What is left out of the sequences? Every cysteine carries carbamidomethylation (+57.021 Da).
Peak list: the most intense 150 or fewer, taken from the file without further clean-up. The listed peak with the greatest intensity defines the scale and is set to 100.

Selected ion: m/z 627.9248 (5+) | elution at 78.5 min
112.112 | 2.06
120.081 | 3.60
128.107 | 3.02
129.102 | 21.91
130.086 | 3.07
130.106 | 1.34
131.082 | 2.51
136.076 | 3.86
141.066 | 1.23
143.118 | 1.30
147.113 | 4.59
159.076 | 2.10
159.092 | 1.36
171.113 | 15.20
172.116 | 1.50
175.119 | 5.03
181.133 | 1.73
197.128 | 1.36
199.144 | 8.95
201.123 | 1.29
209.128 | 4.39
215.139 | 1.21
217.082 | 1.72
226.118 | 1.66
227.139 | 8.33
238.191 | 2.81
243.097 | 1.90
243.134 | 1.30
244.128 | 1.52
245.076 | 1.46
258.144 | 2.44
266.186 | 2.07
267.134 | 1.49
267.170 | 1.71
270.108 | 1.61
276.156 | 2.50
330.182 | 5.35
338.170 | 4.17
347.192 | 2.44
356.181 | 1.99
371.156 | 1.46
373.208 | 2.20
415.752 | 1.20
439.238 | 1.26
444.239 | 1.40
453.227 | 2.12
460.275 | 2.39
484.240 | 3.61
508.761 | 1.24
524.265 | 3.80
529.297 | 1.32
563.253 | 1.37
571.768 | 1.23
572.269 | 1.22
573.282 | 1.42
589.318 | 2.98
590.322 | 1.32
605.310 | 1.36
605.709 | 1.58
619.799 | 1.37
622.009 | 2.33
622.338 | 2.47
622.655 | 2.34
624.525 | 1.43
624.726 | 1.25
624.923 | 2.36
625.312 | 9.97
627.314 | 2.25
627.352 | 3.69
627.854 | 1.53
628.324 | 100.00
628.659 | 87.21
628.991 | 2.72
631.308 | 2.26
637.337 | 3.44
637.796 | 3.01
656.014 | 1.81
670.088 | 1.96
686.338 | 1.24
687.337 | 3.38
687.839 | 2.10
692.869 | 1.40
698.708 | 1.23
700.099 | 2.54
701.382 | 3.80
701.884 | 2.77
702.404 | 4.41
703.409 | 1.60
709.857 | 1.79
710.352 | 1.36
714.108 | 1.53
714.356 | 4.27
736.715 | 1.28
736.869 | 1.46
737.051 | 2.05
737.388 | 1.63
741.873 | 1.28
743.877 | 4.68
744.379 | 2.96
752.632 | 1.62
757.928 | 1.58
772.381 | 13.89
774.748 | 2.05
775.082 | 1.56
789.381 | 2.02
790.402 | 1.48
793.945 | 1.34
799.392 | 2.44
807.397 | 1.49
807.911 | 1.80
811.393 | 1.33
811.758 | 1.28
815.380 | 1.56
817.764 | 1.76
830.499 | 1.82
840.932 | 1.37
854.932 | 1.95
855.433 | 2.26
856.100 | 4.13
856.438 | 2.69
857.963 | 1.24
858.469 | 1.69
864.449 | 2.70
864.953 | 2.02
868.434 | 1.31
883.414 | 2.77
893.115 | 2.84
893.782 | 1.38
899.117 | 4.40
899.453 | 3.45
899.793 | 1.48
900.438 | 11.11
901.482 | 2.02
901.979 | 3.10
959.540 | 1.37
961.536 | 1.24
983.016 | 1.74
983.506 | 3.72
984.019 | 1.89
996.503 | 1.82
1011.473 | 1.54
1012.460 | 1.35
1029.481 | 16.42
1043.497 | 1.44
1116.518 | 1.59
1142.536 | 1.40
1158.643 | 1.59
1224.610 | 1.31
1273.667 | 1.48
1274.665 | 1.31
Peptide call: [Acetyl]-LKGTEDELDKYSEALKDAQEKLELAEK - confident
Elemental formula: C136H223N33O51; Neutral mass: 3134.588 Da
Ions assigned: y1 (147.11) | y2 (276.16) | y3 (347.19) | y4 (460.28) | y5 (589.32) | y6 (702.40) | y7 (830.50) | y7++ (415.75) | y8 (959.54) | y10 (1158.64) | y11 (1273.67) | y11++ (637.34) | y12++ (701.38) | y13++ (757.93) | y14+++ (529.30) | y15++ (857.96) | y16++ (901.48) | y17++ (983.02) | y19+++ (736.72) | b3++ (171.11) | b6 (686.34) | b7 (815.38) | b9 (1043.50) | b14++ (811.39) | y1-H2O (129.10) | y1-NH3 (130.09) | y2-H2O (258.14) | y12-NH3++ (692.87) | b2-H2O (266.19) | b2-NH3 (267.17) | a1 (128.11) | precursor-NH3^5 (624.53) | Imm-Y (136.08) | y1-H2O isotope (130.11) | y5 isotope (590.32) | precursor-NH3^5 isotope (624.73) | precursor-NH3^5 2nd isotope (624.92) | y12++ isotope (701.88) | y6 isotope (703.41) | y19+++ isotope (737.05) | y19+++ 2nd isotope (737.39) | y15++ isotope (858.47) | y16++ isotope (901.98) | y11 isotope (1274.67)

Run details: This sample is of Homo sapiens origin. The sample: clinical group: histologically normal; time: adult; material: prostate; extract: SDS-PAGE gel protein fractionation; method: gel fractionation, LTQ Orbitrap Elite; fraction: 17. Proteins were proteolysed with trypsin. Method used for fragmentation: HCD.